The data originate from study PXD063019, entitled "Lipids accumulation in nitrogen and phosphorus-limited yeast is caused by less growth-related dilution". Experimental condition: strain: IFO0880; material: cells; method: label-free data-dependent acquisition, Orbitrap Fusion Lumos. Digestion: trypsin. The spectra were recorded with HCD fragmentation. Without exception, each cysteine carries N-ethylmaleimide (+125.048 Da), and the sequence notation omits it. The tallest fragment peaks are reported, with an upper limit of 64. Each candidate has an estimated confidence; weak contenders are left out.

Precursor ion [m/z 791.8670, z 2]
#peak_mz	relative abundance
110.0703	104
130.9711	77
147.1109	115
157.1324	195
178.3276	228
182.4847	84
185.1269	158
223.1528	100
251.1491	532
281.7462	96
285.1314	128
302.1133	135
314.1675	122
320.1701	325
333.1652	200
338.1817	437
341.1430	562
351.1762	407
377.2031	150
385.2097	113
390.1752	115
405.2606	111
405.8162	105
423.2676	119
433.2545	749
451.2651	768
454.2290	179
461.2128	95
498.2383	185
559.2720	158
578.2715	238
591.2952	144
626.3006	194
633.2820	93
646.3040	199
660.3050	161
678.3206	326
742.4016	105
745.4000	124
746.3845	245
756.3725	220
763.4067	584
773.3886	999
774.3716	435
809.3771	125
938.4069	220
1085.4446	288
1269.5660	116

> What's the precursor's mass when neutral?
The m/z less the proton mass (1.00728), all multiplied by 2, is 1581.719 Da.

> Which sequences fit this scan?
AIEALM[+15.9949]EYSPDEAK
Conf.: secure
Could also be: none found

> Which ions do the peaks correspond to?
[(147.1109, "y1"), (559.2720, "y5"), (646.3040, "y6"), (809.3771, "y7"), (938.4069, "y8"), (1085.4446, "y9"), (1269.5660, "y11"), (185.1269, "b2"), (314.1675, "b3"), (385.2097, "b4"), (774.3716, "b7"), (756.3725, "b7-H2O"), (157.1324, "a2")]

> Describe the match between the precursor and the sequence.
m/z (calc) = 791.8689; error = -2.4 ppm.

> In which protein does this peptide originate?
Calcium-transporting ATPase (AAT19DRAFT_15156, A0A2T0A6F2, Rhodotorula toruloides), residues 116 to 129; the same sequence is also encoded elsewhere (other genes: 4).

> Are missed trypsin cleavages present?
No missed sites.